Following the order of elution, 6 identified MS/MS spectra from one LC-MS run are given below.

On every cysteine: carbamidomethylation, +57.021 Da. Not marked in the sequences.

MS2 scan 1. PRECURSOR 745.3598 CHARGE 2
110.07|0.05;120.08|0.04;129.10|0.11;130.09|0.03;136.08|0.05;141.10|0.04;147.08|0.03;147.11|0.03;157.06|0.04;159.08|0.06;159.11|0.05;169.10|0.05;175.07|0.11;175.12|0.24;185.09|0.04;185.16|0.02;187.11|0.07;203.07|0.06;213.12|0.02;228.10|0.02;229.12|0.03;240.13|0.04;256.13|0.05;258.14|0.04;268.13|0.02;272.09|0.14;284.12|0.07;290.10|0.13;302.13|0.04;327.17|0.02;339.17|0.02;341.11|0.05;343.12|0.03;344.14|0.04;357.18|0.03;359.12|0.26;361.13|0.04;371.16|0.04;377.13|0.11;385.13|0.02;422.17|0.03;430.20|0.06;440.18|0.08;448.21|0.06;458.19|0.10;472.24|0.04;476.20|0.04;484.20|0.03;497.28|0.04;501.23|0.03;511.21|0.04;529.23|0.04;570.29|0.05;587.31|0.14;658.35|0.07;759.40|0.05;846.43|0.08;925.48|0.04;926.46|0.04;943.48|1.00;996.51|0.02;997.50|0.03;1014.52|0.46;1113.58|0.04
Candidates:
#1 SSDSVAPSTAPTVDR: 99%
PTMs: none | Molecular formula: C60H100N18O26 | Monoisotopic mass: 1488.7056 Da | Backbone bonds with an ion: 10 of 14 | Organism: Phaeodactylum tricornutum | Observed mass: 1488.705 Da
Identified fragments:
110.07|0.05 = ?;120.08|0.04 = ?;129.10|0.11 = ?;130.09|0.03 = ?;136.08|0.05 = ?;141.10|0.04 = internal AP-28;147.08|0.03 = a_2;147.11|0.03 = ?;157.06|0.04 = b_2-18;159.08|0.06 = ?;159.11|0.05 = internal SV-28;169.10|0.05 = internal AP;175.07|0.11 = b_2;175.12|0.24 = y_1;185.09|0.04 = internal PS;185.16|0.02 = ?;187.11|0.07 = internal SV;203.07|0.06 = internal SD;213.12|0.02 = ?;228.10|0.02 = ?;229.12|0.03 = ?;240.13|0.04 = internal SVA-18;256.13|0.05 = internal APS;258.14|0.04 = internal SVA;268.13|0.02 = ?;272.09|0.14 = b_3-18;284.12|0.07 = internal DSV-18;290.10|0.13 = b_3;302.13|0.04 = internal DSV;327.17|0.02 = ?;339.17|0.02 = ?;341.11|0.05 = ?;343.12|0.03 = ?;344.14|0.04 = ?;357.18|0.03 = internal APST;359.12|0.26 = b_4-18;361.13|0.04 = ?;371.16|0.04 = ?;377.13|0.11 = b_4;385.13|0.02 = ?;422.17|0.03 = ?;430.20|0.06 = ?;440.18|0.08 = ?;448.21|0.06 = ?;458.19|0.10 = b_5-18;472.24|0.04 = y_9^2+;476.20|0.04 = b_5;484.20|0.03 = ?;497.28|0.04 = ?;501.23|0.03 = ?;511.21|0.04 = ?;529.23|0.04 = b_6-18;570.29|0.05 = y_5-17;587.31|0.14 = y_5;658.35|0.07 = y_6;759.40|0.05 = y_7;846.43|0.08 = y_8;925.48|0.04 = y_9-18;926.46|0.04 = y_9-17;943.48|1.00 = y_9;996.51|0.02 = y_10-18;997.50|0.03 = y_10-17;1014.52|0.46 = y_10;1113.58|0.04 = y_11

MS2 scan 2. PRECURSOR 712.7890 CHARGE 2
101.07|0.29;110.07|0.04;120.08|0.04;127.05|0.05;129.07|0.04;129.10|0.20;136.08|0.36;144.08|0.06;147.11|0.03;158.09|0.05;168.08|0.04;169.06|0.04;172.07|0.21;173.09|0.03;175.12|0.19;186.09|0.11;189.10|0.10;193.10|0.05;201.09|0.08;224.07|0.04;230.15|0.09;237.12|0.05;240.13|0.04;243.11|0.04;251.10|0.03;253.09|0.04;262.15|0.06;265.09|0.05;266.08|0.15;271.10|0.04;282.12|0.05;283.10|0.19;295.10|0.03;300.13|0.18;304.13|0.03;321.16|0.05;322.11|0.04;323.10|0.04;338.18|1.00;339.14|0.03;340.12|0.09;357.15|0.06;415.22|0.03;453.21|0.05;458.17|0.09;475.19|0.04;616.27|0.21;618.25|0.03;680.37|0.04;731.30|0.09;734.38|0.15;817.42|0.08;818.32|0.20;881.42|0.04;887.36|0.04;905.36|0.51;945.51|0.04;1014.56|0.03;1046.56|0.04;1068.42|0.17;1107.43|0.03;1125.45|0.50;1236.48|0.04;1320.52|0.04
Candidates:
#1 NGQGYSSDYDYR: 99%
PTMs: none | Molecular formula: C60H81N17O24 | Monoisotopic mass: 1423.5640 Da | Backbone bonds with an ion: 9 of 11 | Organism: Phaeodactylum tricornutum | Observed mass: 1423.563 Da
Identified fragments:
101.07|0.29 = imm(Q);110.07|0.04 = ?;120.08|0.04 = ?;127.05|0.05 = ?;129.07|0.04 = ?;129.10|0.20 = ?;136.08|0.36 = imm(Y);144.08|0.06 = a_2;147.11|0.03 = ?;158.09|0.05 = y_1-17;168.08|0.04 = ?;169.06|0.04 = ?;172.07|0.21 = b_2;173.09|0.03 = ?;175.12|0.19 = y_1;186.09|0.11 = internal GQ;189.10|0.10 = ?;193.10|0.05 = ?;201.09|0.08 = ?;224.07|0.04 = ?;230.15|0.09 = ?;237.12|0.05 = ?;240.13|0.04 = ?;243.11|0.04 = internal GQG;251.10|0.03 = internal YS;253.09|0.04 = ?;262.15|0.06 = ?;265.09|0.05 = ?;266.08|0.15 = ?;271.10|0.04 = ?;282.12|0.05 = b_3-18;283.10|0.19 = b_3-17;295.10|0.03 = ?;300.13|0.18 = b_3;304.13|0.03 = ?;321.16|0.05 = y_2-17;322.11|0.04 = ?;323.10|0.04 = ?;338.18|1.00 = y_2;339.14|0.03 = b_4-18;340.12|0.09 = b_4-17;357.15|0.06 = b_4;415.22|0.03 = ?;453.21|0.05 = y_3;458.17|0.09 = ?;475.19|0.04 = ?;616.27|0.21 = y_4;618.25|0.03 = y_10-18^2+;680.37|0.04 = ?;731.30|0.09 = y_5;734.38|0.15 = ?;817.42|0.08 = ?;818.32|0.20 = ?;881.42|0.04 = ?;887.36|0.04 = y_7-18;905.36|0.51 = y_7;945.51|0.04 = ?;1014.56|0.03 = ?;1046.56|0.04 = ?;1068.42|0.17 = y_8;1107.43|0.03 = y_9-18;1125.45|0.50 = y_9;1236.48|0.04 = y_10-17;1320.52|0.04 = ?

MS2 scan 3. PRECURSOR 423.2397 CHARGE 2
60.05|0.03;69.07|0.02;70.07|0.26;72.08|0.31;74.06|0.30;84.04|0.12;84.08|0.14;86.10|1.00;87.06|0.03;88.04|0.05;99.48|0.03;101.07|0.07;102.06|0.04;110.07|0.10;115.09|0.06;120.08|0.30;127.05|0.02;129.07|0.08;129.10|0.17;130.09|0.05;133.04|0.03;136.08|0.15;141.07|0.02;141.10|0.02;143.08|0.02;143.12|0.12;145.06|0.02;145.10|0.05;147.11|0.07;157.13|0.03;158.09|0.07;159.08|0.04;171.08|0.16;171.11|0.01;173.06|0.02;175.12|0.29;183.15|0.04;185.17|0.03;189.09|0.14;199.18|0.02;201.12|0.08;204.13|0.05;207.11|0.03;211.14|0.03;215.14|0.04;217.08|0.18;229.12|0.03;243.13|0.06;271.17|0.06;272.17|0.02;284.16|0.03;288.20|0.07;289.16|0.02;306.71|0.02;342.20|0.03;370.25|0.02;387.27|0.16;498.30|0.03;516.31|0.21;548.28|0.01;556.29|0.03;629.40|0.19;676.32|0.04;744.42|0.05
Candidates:
#1 TDLEVLR: 99%
PTMs: none | Molecular formula: C36H64N10O13 | Monoisotopic mass: 844.4654 Da | Backbone bonds with an ion: 6 of 6 | Organism: Phaeodactylum tricornutum | Observed mass: 844.465 Da
Identified fragments:
60.05|0.03 = ?;69.07|0.02 = ?;70.07|0.26 = ?;72.08|0.31 = imm(V);74.06|0.30 = a_1;84.04|0.12 = imm(E-18);84.08|0.14 = ?;86.10|1.00 = imm(L/I);87.06|0.03 = ?;88.04|0.05 = imm(D);99.48|0.03 = ?;101.07|0.07 = ?;102.06|0.04 = imm(E);110.07|0.10 = ?;115.09|0.06 = ?;120.08|0.30 = ?;127.05|0.02 = ?;129.07|0.08 = ?;129.10|0.17 = ?;130.09|0.05 = ?;133.04|0.03 = ?;136.08|0.15 = ?;141.07|0.02 = ?;141.10|0.02 = ?;143.08|0.02 = ?;143.12|0.12 = ?;145.06|0.02 = ?;145.10|0.05 = ?;147.11|0.07 = ?;157.13|0.03 = ?;158.09|0.07 = y_1-17;159.08|0.04 = ?;171.08|0.16 = ?;171.11|0.01 = ?;173.06|0.02 = ?;175.12|0.29 = y_1;183.15|0.04 = ?;185.17|0.03 = ?;189.09|0.14 = a_2;199.18|0.02 = ?;201.12|0.08 = internal DL-28;204.13|0.05 = ?;207.11|0.03 = ?;211.14|0.03 = ?;215.14|0.04 = internal LE-28;217.08|0.18 = b_2;229.12|0.03 = internal DL;243.13|0.06 = internal LE;271.17|0.06 = y_2-17;272.17|0.02 = ?;284.16|0.03 = ?;288.20|0.07 = y_2;289.16|0.02 = ?;306.71|0.02 = ?;342.20|0.03 = internal LEV;370.25|0.02 = y_3-17;387.27|0.16 = y_3;498.30|0.03 = y_4-18;516.31|0.21 = y_4;548.28|0.01 = ?;556.29|0.03 = ?;629.40|0.19 = y_5;676.32|0.04 = ?;744.42|0.05 = y_6

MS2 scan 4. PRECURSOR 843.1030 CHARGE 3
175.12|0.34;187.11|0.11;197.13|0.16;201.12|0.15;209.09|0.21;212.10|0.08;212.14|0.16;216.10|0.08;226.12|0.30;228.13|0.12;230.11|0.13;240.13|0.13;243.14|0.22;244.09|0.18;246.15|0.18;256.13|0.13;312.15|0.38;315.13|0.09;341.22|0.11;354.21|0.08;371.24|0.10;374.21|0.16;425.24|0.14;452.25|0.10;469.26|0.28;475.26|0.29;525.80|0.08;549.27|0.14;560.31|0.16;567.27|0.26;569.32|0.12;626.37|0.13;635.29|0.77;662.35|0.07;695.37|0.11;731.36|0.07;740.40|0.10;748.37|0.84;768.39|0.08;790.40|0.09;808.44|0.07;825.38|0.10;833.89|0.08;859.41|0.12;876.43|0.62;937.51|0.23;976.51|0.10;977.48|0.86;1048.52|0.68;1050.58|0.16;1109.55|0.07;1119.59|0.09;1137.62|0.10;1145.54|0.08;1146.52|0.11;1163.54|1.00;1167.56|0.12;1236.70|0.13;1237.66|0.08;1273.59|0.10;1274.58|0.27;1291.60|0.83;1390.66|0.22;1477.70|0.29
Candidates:
#1 NKKPGTPVDISVQDATQLCTQAR: 99%
PTMs: only the fixed ones | Molecular formula: C105H179N33O37S | Monoisotopic mass: 2526.2860 Da | Backbone bonds with an ion: 16 of 22 | Organism: Phaeodactylum tricornutum | Observed mass: 2526.287 Da
Identified fragments:
175.12|0.34 = y_1;187.11|0.11 = internal SV;197.13|0.16 = internal PV;201.12|0.15 = internal IS;209.09|0.21 = ?;212.10|0.08 = internal TQ-18;212.14|0.16 = ?;216.10|0.08 = internal QD-28;226.12|0.30 = b_2-17;228.13|0.12 = internal VQ;230.11|0.13 = internal TQ;240.13|0.13 = ?;243.14|0.22 = b_2;244.09|0.18 = internal QD;246.15|0.18 = y_2;256.13|0.13 = internal PGT;312.15|0.38 = internal PVD;315.13|0.09 = internal QDA;341.22|0.11 = ?;354.21|0.08 = b_3-17;371.24|0.10 = b_3;374.21|0.16 = y_3;425.24|0.14 = internal PVDI;452.25|0.10 = internal PGTPV;469.26|0.28 = b_9^2+;475.26|0.29 = y_4;525.80|0.08 = b_10^2+;549.27|0.14 = ?;560.31|0.16 = b_11-18^2+;567.27|0.26 = internal PGTPVD;569.32|0.12 = b_11^2+;626.37|0.13 = ?;635.29|0.77 = y_5;662.35|0.07 = ?;695.37|0.11 = ?;731.36|0.07 = ?;740.40|0.10 = b_14^2+;748.37|0.84 = y_6;768.39|0.08 = ?;790.40|0.09 = ?;808.44|0.07 = ?;825.38|0.10 = ?;833.89|0.08 = ?;859.41|0.12 = ?;876.43|0.62 = y_7;937.51|0.23 = b_9;976.51|0.10 = ?;977.48|0.86 = y_8;1048.52|0.68 = y_9;1050.58|0.16 = b_10;1109.55|0.07 = ?;1119.59|0.09 = ?;1137.62|0.10 = b_11;1145.54|0.08 = y_10-18;1146.52|0.11 = y_10-17;1163.54|1.00 = y_10;1167.56|0.12 = ?;1236.70|0.13 = b_12;1237.66|0.08 = ?;1273.59|0.10 = y_11-18;1274.58|0.27 = y_11-17;1291.60|0.83 = y_11;1390.66|0.22 = y_12;1477.70|0.29 = y_13

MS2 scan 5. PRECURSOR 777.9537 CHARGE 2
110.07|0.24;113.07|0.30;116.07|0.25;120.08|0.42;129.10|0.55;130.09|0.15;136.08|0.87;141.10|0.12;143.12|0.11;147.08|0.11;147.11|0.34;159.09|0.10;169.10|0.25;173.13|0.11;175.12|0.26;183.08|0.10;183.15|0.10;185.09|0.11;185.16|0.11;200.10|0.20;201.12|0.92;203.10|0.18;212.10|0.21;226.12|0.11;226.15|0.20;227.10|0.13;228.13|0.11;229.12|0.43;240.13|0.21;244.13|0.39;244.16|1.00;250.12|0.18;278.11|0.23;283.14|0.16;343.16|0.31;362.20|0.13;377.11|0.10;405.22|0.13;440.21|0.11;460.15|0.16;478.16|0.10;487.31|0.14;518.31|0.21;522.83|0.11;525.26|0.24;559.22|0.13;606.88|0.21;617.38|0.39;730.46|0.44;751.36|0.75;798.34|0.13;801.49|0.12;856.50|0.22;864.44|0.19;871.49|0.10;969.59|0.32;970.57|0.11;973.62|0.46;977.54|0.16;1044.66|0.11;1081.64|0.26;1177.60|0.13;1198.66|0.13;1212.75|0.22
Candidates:
#1 DINPAAPAHVLVIPK: 99%
PTMs: none | Molecular formula: C72H119N19O19 | Monoisotopic mass: 1553.8930 Da | Backbone bonds with an ion: 8 of 14 | Organism: Phaeodactylum tricornutum | Observed mass: 1553.893 Da
Identified fragments:
110.07|0.24 = imm(H);113.07|0.30 = ?;116.07|0.25 = ?;120.08|0.42 = ?;129.10|0.55 = y_1-18;130.09|0.15 = y_1-17;136.08|0.87 = ?;141.10|0.12 = ?;143.12|0.11 = ?;147.08|0.11 = ?;147.11|0.34 = y_1;159.09|0.10 = ?;169.10|0.25 = ?;173.13|0.11 = ?;175.12|0.26 = ?;183.08|0.10 = ?;183.15|0.10 = ?;185.09|0.11 = ?;185.16|0.11 = ?;200.10|0.20 = ?;201.12|0.92 = a_2;203.10|0.18 = ?;212.10|0.21 = ?;226.12|0.11 = ?;226.15|0.20 = y_2-18;227.10|0.13 = ?;228.13|0.11 = ?;229.12|0.43 = b_2;240.13|0.21 = internal PAA;244.13|0.39 = ?;244.16|1.00 = y_2;250.12|0.18 = ?;278.11|0.23 = ?;283.14|0.16 = internal NPA;343.16|0.31 = b_3;362.20|0.13 = ?;377.11|0.10 = ?;405.22|0.13 = internal PAHV;440.21|0.11 = b_4;460.15|0.16 = ?;478.16|0.10 = ?;487.31|0.14 = y_9^2+;518.31|0.21 = internal PAHVL;522.83|0.11 = y_10^2+;525.26|0.24 = ?;559.22|0.13 = ?;606.88|0.21 = y_12^2+;617.38|0.39 = internal PAHVLV;730.46|0.44 = ?;751.36|0.75 = ?;798.34|0.13 = ?;801.49|0.12 = ?;856.50|0.22 = ?;864.44|0.19 = ?;871.49|0.10 = ?;969.59|0.32 = ?;970.57|0.11 = ?;973.62|0.46 = y_9;977.54|0.16 = ?;1044.66|0.11 = y_10;1081.64|0.26 = ?;1177.60|0.13 = ?;1198.66|0.13 = b_12;1212.75|0.22 = y_12

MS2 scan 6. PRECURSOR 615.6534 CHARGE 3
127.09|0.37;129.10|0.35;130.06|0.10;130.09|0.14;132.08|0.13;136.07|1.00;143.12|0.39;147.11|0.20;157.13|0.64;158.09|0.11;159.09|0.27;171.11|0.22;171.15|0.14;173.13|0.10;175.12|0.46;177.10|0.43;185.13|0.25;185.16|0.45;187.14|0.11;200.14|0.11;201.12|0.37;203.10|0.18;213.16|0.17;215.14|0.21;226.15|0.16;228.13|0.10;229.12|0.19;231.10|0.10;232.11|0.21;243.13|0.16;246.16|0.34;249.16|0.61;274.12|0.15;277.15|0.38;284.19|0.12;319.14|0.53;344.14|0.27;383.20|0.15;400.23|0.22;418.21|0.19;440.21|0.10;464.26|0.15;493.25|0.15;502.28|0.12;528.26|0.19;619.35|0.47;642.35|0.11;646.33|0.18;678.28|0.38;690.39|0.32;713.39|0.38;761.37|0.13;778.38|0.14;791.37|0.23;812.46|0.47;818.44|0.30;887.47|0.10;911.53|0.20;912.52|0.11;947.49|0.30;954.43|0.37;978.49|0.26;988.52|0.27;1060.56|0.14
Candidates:
#1 ALTEDDLVTLQHFSQK: 90%
PTMs: none | Molecular formula: C81H129N21O28 | Monoisotopic mass: 1843.9316 Da | Backbone bonds with an ion: 5 of 15 | Organism: Phaeodactylum tricornutum | Observed mass: 1843.938 Da
Identified fragments:
127.09|0.37 = ?;129.10|0.35 = y_1-18;130.06|0.10 = ?;130.09|0.14 = y_1-17;132.08|0.13 = ?;136.07|1.00 = ?;143.12|0.39 = ?;147.11|0.20 = y_1;157.13|0.64 = a_2;158.09|0.11 = ?;159.09|0.27 = ?;171.11|0.22 = ?;171.15|0.14 = ?;173.13|0.10 = ?;175.12|0.46 = ?;177.10|0.43 = ?;185.13|0.25 = b_2;185.16|0.45 = ?;187.14|0.11 = ?;200.14|0.11 = ?;201.12|0.37 = ?;203.10|0.18 = ?;213.16|0.17 = ?;215.14|0.21 = ?;226.15|0.16 = ?;228.13|0.10 = ?;229.12|0.19 = ?;231.10|0.10 = ?;232.11|0.21 = ?;243.13|0.16 = ?;246.16|0.34 = ?;249.16|0.61 = ?;274.12|0.15 = ?;277.15|0.38 = ?;284.19|0.12 = ?;319.14|0.53 = ?;344.14|0.27 = ?;383.20|0.15 = ?;400.23|0.22 = ?;418.21|0.19 = ?;440.21|0.10 = ?;464.26|0.15 = ?;493.25|0.15 = ?;502.28|0.12 = ?;528.26|0.19 = ?;619.35|0.47 = ?;642.35|0.11 = ?;646.33|0.18 = y_5;678.28|0.38 = ?;690.39|0.32 = ?;713.39|0.38 = ?;761.37|0.13 = ?;778.38|0.14 = ?;791.37|0.23 = ?;812.46|0.47 = ?;818.44|0.30 = ?;887.47|0.10 = y_7;911.53|0.20 = ?;912.52|0.11 = ?;947.49|0.30 = ?;954.43|0.37 = ?;978.49|0.26 = ?;988.52|0.27 = y_8;1060.56|0.14 = ?

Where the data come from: Source species: Phaeodactylum tricornutum. Proteins were proteolysed with trypsin. Data acquired on Q Exactive Plus.